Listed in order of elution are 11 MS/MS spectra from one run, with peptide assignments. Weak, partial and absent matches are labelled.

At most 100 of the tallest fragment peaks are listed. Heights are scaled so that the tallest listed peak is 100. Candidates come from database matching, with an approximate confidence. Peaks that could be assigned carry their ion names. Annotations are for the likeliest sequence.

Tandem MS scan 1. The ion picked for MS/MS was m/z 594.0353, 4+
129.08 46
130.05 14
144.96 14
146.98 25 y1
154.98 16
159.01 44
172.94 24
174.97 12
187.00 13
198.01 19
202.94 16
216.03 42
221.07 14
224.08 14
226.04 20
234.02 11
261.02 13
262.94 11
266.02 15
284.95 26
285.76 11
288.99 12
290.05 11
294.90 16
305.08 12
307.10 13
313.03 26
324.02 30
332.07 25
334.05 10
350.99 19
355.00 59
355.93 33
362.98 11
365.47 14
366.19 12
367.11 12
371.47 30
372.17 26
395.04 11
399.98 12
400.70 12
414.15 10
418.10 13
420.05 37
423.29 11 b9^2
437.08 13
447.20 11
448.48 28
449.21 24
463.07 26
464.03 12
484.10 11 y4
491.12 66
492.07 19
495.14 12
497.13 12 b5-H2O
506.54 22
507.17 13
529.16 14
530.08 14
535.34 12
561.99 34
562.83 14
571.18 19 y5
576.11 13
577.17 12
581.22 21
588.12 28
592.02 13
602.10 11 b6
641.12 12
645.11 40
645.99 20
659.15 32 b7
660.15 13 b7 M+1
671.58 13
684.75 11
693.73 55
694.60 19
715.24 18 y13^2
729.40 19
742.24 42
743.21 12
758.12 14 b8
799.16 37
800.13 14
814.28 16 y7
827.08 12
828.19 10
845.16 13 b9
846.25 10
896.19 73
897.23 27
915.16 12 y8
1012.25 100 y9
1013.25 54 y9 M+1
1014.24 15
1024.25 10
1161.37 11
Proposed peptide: AGKEESGVSVSN[Deamidated]SQPTNESHSIK
How sure: uncertain, 60%
Runners-up: AGKEESGVSVSNSQ[Deamidated]PTNESHSIK - outside chance, 20%; AGKEESGVSVSNSQPTN[Deamidated]ESHSIK - outside chance, 10%
Positional isomers that this scan does not fully resolve.

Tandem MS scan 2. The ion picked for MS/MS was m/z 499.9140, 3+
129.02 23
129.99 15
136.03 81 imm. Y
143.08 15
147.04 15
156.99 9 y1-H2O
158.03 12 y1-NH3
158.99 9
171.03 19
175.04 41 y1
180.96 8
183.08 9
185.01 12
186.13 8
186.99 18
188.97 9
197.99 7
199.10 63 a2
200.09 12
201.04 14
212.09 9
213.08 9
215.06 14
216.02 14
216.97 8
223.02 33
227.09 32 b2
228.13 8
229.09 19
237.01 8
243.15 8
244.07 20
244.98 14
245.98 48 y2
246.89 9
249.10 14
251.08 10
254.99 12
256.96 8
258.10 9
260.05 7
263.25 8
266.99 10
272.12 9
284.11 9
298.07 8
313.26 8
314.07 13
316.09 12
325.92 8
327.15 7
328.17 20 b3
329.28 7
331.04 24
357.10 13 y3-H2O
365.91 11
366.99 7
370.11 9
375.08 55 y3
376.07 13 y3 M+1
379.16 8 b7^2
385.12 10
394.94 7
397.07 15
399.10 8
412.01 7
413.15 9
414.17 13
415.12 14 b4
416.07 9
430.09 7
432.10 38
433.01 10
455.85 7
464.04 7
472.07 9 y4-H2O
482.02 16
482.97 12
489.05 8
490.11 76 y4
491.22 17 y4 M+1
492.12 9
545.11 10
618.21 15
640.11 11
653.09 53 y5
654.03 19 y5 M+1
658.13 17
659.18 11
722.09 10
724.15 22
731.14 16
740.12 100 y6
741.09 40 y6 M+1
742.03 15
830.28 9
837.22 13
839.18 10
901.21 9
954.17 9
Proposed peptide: LLTSQDVSYDEAR via the M+1 peak
How sure: secure, 99%
Runners-up: none

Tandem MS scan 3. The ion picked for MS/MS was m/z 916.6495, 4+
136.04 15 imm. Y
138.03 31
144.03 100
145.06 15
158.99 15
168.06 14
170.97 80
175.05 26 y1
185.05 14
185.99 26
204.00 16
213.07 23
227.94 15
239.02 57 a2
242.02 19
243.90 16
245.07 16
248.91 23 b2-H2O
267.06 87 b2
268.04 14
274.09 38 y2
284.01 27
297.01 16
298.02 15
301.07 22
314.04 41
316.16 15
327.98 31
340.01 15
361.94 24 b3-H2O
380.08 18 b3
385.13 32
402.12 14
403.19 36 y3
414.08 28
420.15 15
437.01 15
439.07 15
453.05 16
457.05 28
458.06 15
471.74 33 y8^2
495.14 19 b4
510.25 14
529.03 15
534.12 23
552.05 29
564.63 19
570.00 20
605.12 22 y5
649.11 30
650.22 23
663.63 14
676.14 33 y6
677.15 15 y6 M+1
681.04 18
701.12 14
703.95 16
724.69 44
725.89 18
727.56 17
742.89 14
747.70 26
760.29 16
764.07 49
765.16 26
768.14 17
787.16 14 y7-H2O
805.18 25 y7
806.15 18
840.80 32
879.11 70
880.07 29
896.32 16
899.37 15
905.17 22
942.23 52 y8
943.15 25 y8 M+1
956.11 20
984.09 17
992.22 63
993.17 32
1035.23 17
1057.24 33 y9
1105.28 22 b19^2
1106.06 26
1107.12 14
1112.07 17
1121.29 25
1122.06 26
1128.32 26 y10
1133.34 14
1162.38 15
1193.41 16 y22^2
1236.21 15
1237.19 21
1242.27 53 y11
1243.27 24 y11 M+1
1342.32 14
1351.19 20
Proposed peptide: HEIDSYDDRFQSADETGQDLVNAN[Deamidated]HEASDEVR
How sure: probable, 90%
Runners-up: none

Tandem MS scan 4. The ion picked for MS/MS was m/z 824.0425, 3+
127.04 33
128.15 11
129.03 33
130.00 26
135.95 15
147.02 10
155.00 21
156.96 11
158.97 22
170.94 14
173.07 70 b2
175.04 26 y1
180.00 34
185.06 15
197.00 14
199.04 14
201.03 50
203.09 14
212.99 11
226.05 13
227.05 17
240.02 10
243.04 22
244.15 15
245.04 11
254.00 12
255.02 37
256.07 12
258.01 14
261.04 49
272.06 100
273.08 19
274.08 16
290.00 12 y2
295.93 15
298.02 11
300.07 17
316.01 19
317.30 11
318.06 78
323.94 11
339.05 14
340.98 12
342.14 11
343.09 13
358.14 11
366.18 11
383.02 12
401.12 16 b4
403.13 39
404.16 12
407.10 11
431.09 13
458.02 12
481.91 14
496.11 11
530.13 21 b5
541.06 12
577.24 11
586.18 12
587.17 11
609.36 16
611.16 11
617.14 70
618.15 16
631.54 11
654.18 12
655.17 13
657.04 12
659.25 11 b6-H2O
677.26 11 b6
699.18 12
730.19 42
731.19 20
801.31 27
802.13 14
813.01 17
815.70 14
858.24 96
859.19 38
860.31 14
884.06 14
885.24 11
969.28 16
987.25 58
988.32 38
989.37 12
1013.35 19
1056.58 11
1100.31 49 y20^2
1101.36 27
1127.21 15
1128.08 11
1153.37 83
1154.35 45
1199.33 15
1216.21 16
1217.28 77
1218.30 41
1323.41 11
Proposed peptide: ATPMEFQDSSAPPAQSPQHATDR via the M+1 peak
How sure: uncertain, 55%
Runners-up: none

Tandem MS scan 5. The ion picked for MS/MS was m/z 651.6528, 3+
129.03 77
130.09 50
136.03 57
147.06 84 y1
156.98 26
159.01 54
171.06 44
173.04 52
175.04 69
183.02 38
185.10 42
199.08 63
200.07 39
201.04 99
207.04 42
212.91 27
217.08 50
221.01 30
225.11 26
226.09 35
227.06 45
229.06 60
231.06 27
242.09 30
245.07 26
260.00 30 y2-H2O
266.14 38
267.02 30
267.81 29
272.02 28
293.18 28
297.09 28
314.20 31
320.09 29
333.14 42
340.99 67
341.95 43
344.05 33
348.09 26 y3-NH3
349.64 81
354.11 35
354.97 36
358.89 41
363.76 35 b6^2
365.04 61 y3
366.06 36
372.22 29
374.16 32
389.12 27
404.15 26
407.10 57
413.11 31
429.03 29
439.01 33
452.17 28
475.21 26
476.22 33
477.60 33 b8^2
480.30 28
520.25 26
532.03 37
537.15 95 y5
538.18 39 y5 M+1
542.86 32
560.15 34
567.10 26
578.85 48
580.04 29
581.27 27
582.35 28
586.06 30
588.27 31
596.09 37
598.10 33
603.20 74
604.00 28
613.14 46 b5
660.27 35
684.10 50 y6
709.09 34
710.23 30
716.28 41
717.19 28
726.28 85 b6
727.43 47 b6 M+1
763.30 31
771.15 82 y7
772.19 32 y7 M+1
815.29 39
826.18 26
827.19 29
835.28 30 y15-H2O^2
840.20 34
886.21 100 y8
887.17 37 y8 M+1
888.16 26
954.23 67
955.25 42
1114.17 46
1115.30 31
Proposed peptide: KHEAFLLDLN[Deamidated]SFGDSMK
How sure: probable, 95%
Runners-up: none

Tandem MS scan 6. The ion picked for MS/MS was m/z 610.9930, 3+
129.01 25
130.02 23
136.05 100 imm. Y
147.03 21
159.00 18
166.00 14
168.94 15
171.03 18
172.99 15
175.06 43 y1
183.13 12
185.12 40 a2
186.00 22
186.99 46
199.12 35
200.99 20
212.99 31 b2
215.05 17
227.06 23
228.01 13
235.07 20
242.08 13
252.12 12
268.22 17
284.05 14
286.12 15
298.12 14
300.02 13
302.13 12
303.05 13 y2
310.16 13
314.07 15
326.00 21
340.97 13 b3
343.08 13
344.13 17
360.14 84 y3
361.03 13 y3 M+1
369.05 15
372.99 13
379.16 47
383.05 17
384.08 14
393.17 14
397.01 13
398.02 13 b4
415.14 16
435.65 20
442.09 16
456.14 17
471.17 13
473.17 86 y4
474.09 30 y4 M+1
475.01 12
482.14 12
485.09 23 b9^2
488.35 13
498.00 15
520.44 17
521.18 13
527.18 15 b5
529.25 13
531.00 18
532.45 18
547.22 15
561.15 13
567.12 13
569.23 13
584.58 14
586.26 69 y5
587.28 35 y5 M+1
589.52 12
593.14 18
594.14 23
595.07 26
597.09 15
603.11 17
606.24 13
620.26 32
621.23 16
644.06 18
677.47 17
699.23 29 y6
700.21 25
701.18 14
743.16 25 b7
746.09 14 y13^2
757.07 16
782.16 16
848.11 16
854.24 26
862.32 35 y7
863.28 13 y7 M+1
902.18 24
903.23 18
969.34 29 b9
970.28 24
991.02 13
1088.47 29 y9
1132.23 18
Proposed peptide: VIQGQ[Deamidated]TDPEYLLLGQR
How sure: favoured, 80%
Runners-up: VIQ[Deamidated]GQTDPEYLLLGQR - outside chance, 15%
Positional isomers that this scan does not fully resolve.

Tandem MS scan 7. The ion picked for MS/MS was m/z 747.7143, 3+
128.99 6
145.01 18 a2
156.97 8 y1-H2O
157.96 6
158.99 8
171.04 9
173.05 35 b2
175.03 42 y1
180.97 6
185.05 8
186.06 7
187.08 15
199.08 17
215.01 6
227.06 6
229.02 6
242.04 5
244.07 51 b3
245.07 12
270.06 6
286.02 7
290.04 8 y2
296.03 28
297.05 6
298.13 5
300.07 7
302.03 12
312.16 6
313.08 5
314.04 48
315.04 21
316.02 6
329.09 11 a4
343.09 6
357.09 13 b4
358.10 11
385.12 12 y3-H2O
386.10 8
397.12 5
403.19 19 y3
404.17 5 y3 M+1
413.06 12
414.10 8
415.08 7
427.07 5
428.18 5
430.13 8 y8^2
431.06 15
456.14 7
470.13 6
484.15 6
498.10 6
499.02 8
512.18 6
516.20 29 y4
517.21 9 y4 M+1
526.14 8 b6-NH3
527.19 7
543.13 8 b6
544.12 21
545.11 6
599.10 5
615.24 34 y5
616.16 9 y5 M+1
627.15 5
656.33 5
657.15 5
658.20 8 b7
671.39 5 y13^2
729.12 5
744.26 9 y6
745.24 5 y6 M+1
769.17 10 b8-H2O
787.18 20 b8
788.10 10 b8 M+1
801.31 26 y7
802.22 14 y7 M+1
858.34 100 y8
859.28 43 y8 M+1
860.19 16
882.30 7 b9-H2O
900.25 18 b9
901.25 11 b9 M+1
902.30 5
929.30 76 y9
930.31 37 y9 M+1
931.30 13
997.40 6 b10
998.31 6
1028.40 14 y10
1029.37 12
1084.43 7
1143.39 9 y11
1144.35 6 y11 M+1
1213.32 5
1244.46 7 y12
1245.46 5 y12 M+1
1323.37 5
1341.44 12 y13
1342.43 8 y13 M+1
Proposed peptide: TAAIN[Deamidated]ADELPTDVAGGEVLLDR
How sure: probable, 90%
Runners-up: none

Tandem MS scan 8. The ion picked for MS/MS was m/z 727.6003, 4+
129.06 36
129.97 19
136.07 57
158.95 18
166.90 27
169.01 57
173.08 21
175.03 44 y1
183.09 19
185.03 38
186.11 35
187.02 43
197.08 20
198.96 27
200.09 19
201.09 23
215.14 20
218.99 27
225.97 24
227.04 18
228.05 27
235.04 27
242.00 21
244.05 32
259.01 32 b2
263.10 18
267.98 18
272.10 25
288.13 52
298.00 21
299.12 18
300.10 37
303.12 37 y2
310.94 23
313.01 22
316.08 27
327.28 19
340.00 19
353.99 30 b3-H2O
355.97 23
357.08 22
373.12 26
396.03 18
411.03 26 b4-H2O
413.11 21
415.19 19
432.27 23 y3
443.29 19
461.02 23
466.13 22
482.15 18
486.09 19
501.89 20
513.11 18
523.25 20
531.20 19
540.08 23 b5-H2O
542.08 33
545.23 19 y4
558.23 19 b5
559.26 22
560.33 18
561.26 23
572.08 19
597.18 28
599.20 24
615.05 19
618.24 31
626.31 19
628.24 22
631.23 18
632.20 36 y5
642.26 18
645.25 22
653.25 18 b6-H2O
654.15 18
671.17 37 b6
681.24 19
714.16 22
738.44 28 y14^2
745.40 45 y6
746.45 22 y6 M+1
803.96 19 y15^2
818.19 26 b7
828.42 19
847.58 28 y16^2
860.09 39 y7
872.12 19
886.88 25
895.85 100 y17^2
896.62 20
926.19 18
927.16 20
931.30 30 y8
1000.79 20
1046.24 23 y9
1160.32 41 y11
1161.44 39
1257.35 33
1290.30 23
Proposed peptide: EELGELFAQVPSMGEEGGDADLSIEKR via the M+1 peak
How sure: secure, 99%
Runners-up: none

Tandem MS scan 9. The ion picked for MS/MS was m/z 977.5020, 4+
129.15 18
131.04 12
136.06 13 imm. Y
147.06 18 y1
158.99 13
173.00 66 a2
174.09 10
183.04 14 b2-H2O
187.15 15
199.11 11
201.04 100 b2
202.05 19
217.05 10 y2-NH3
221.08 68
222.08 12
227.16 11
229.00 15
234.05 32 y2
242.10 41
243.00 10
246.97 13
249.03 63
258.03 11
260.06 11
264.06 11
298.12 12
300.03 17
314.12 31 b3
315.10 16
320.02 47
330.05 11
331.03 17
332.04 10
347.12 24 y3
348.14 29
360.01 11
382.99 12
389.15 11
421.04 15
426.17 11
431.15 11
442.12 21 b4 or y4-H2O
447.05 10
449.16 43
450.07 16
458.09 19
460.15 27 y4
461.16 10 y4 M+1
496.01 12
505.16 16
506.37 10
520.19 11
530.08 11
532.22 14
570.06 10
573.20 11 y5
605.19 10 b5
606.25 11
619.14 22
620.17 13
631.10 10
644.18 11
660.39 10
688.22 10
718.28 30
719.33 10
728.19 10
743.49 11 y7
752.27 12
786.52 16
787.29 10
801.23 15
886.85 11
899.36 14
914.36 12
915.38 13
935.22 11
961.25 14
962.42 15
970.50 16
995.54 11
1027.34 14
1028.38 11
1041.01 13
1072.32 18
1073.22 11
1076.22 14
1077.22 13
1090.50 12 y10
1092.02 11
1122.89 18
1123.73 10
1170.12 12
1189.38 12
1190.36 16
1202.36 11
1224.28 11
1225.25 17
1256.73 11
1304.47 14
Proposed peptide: SLLQYGGSAN[Deamidated]AESVQGVTPLHLAAQEGHAEM[Oxidation]VALLLSK
How sure: uncertain, 50%
Runners-up: SLLQYGGSANAESVQGVTPLHLAAQ[Deamidated]EGHAEM[Oxidation]VALLLSK - outside chance, 15%; SLLQYGGSANAESVQ[Deamidated]GVTPLHLAAQEGHAEM[Oxidation]VALLLSK - outside chance, 10%; SLLQ[Deamidated]YGGSANAESVQGVTPLHLAAQEGHAEM[Oxidation]VALLLSK - outside chance, 5%
Positional isomers that this scan does not fully resolve.

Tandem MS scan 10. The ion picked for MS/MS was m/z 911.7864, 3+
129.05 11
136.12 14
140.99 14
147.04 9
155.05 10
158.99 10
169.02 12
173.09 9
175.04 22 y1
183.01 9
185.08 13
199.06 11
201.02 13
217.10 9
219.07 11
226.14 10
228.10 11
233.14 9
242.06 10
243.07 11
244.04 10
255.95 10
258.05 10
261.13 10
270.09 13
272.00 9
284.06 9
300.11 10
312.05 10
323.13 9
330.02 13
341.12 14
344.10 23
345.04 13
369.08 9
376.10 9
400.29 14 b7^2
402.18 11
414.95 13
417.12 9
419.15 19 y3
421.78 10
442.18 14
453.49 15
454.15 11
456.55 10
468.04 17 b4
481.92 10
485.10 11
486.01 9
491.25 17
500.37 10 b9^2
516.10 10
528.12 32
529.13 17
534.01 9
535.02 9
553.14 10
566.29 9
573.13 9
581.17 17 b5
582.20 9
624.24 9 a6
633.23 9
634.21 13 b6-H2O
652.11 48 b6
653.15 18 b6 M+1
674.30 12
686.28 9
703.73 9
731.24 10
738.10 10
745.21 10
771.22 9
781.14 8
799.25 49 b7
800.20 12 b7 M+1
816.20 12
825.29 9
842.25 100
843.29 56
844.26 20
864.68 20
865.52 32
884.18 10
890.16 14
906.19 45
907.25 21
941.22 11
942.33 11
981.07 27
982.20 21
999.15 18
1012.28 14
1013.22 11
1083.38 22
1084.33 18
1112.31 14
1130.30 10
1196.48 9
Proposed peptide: HSQDLAFLSMLN[Deamidated]DIAAVPATAM[Oxidation]PFR
How sure: favoured, 80%
Runners-up: HSQDLAFLSMLNDIAAVPATAM[Oxidation]PFR via the M+1 peak - outside chance, 10%
The extra dalton could be deamidation or an isotope peak.

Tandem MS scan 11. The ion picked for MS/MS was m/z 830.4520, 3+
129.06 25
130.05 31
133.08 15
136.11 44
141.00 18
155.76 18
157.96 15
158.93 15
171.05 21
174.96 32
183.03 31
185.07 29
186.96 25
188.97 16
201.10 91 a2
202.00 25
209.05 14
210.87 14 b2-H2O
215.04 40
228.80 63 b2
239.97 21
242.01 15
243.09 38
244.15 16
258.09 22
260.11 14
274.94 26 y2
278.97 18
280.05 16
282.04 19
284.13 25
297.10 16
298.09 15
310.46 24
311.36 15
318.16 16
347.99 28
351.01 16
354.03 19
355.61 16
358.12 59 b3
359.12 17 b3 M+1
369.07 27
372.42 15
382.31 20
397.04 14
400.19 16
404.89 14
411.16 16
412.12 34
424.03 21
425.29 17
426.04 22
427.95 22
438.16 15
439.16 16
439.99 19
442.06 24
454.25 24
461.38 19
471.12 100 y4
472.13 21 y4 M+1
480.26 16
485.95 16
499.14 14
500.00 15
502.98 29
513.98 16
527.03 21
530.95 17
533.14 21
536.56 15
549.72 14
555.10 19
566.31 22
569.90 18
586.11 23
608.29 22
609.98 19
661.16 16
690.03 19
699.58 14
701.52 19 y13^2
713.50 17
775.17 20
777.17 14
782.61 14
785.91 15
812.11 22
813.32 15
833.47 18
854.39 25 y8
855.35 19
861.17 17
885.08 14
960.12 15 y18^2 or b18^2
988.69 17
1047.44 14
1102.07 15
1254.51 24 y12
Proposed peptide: DIEVLEGMSLFAELSGNLVPVKK via the M+1 peak
How sure: uncertain, 50%
Runners-up: none

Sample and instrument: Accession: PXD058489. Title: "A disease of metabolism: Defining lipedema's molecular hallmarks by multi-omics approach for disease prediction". Sampled organism(s): Homo sapiens. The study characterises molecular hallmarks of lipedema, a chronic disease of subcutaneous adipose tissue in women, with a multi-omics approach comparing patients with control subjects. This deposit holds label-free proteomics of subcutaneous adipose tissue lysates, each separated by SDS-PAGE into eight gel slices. The sample: run type: fraction series; material: subcutaneous adipose tissue; fraction: gel slice 1. Protease for the digest: trypsin. Acquired on Orbitrap Fusion Lumos. The fragment scans are low resolution (about ±0.5 m/z).